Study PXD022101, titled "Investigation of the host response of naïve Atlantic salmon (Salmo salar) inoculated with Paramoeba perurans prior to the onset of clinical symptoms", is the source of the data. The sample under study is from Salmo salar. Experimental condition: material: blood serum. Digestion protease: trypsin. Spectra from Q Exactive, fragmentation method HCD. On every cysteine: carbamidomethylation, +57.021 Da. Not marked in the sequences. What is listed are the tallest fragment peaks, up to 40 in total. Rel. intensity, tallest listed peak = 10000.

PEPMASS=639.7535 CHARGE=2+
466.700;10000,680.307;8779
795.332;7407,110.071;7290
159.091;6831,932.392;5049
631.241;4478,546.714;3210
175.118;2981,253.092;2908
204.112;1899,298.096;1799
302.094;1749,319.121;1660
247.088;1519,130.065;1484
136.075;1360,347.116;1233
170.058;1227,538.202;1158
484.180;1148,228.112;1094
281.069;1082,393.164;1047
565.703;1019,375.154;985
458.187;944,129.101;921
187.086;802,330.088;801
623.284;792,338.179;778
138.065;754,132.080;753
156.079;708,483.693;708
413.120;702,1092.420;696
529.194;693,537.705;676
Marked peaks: 110.071 Imm-H | 136.075 Imm-Y | 159.091 Imm-W | 175.118 y1 | 253.092 internal HD | 298.096 internal CH | 319.121 a2 | 338.179 y2 | 347.116 b2 | 413.120 internal CHD | 458.187 y8-NH3++ | 466.700 y8++ | 537.705 y9-H2O++ | 538.202 y9-NH3++ | 546.714 y9++ | 623.284 y5 | 631.241 precursor-NH3++ | 680.307 y6 | 795.332 y7 | 932.392 y8 | 1092.420 y9
Assignment: WCHDGGNNYR (confidence 99%)
PTMs: only the fixed ones
Calculated monoisotopic mass: 1277.4996 Da
Error: -5.6 ppm
Share of listed intensity explained: 78%
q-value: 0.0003
Precursor neutral mass: 1277.492 Da
Residues the ladder does not order: G6-N8